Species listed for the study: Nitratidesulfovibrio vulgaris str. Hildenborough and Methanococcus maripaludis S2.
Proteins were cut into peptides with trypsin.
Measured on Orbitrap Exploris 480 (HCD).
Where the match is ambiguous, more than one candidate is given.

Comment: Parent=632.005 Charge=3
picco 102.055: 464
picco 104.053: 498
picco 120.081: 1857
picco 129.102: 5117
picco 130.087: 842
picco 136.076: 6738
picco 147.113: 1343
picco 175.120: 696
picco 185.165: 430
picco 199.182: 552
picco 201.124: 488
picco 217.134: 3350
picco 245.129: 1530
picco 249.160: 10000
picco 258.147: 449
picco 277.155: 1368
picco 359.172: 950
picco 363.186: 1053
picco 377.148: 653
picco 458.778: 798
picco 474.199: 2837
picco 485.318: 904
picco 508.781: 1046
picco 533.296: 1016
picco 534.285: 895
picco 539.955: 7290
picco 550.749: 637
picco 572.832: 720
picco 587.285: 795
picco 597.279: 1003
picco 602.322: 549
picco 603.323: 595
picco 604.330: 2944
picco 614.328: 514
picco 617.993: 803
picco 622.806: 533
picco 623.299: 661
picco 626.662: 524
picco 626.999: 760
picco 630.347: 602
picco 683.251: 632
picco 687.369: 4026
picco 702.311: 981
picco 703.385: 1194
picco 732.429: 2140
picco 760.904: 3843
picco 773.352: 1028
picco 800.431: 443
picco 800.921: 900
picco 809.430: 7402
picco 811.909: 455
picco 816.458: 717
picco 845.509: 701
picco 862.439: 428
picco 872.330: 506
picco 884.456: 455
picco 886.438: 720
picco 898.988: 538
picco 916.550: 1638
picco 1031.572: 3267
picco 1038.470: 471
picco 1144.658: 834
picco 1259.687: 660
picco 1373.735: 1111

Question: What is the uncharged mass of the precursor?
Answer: 1892.993 Da, i.e. (m/z − 1.00728) × 3.

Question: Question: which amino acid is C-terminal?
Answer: K, lysine.

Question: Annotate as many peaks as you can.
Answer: y1+ +K = 147.11 | y3+ +SE = 363.19 | y5+ +GI = 533.30 | y6+ +A = 604.33 | y7+ +K = 732.43 | y8+ +L = 845.51 | y9+ +A = 916.55 | y9++ = 458.78 | y10+ +D = 1031.57 | y11+ +I = 1144.66 | y11++ = 572.83 | y12+ +D = 1259.69 | y12++ = 630.35 | y13+ +N = 1373.74 | y13++ = 687.37 | y14++ +F = 760.90 | y15++ +P = 809.43 | y15+++ = 539.96 | b2+ +YI = 277.16 | y1-H2O+ = 129.10 | y1-NH3+ = 130.09 | y2-H2O+ = 258.15 | y15-H2O++ = 800.43 | b15-H2O++ = 800.92 | a2+ = 249.16 | IS internal = 201.12 | PF-CO internal = 217.13 | PF internal = 245.13 | PFN internal = 359.17 | FND internal = 377.15 | PFND internal = 474.20 | PFNDI internal = 587.29 | PFNDID internal = 702.31 | Imm-E = 102.06 | Imm-F = 120.08 | Imm-Y = 136.08

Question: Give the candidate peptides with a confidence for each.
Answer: YIPFNDIDALKAGISEK (99%)